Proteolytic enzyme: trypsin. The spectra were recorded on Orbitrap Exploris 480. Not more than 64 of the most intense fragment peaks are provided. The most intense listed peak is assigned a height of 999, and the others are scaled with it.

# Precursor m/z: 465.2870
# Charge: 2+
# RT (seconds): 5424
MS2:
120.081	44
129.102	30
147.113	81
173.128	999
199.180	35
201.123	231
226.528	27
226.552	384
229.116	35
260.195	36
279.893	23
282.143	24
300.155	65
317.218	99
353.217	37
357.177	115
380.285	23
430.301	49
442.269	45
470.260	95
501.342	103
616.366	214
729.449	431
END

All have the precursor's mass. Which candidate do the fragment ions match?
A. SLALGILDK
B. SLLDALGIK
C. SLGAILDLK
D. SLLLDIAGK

B = SLLDALGIK. Looking at matched b and y ions, we get 4 for A, 8 for B, 5 for C and 4 for D.

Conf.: confident
Explained peaks:
173.128	a(2)
729.449	y(7)
201.123	b(2)
616.366	y(6)
357.177	internal DALG
501.342	y(5)
317.218	y(3)
147.113	y(1)
300.155	internal LDA
430.301	y(4)
260.195	y(2)
129.102	y(1)-H2O